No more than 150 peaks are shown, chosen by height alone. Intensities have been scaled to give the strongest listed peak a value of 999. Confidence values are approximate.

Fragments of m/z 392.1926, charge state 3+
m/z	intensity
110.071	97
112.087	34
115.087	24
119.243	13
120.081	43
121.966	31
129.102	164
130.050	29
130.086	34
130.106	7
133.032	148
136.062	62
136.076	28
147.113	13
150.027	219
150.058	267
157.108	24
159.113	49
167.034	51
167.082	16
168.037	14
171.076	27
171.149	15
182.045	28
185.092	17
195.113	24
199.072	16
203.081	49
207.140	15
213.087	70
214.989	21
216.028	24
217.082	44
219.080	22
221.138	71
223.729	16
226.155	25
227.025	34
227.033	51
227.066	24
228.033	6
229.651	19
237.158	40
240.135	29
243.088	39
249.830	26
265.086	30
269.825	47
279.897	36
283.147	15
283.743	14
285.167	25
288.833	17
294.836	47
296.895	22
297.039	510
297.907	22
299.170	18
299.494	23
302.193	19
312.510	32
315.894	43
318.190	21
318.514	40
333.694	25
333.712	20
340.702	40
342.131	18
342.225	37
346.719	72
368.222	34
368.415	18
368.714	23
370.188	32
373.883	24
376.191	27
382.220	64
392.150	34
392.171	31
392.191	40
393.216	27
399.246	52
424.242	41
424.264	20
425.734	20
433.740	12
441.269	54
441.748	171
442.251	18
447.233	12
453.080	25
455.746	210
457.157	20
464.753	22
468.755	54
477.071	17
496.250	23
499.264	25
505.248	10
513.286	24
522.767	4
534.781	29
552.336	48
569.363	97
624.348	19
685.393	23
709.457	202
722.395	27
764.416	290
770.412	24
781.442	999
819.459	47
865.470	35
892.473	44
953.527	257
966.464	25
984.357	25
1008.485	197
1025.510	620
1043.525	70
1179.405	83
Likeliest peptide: RQRKPDEDM (prob. 99%)
PTMs: none
Molecular formula: C46H79N17O17S
Calculated mass: 1173.5561 Da
Matched intensity: 43%
Bonds covered: 7 of 8
Protein match: Nuclear pore complex protein Nup98-Nup96 (NUP98, P52948)
Position in protein: 1204-1212
Protein's organism: Homo sapiens
Neutral mass: 1173.556 Da
Residues whose order the peaks leave open: R1-Q2
Peak labels: {"112.087": "R-NH3 immonium", "150.058": "y1", "185.092": "int PD-CO", "213.087": "int PD", "221.138": "b3^2+", "226.155": "int KP", "265.086": "y2", "285.167": "b2", "333.712": "b5^2+", "342.131": "int PDE", "382.220": "b6-H2O^2+", "392.191": "precursor^3+", "424.242": "b3-NH3", "441.269": "b3", "447.233": "b7-NH3^2+", "455.746": "b7^2+", "457.157": "int PDED", "552.336": "b4-NH3", "569.363": "b4", "764.416": "b6-NH3", "781.442": "b6", "892.473": "b7-H2O", "1008.485": "b8-NH3", "1025.510": "b8"}

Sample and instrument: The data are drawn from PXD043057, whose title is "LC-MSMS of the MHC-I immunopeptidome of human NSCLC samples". In terms of species, the sample is from Homo sapiens. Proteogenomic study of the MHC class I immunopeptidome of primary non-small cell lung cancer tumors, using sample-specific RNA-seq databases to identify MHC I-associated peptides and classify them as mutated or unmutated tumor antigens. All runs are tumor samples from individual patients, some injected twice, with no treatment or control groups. The sample: material: lung tumor tissue; clinical group: non-small cell lung carcinoma; extract: MHC class I immunoprecipitation (W6/32), eluted peptides. Keep in mind that nobody digested this sample with a protease before measuring it. Spectrometer: orbitrap.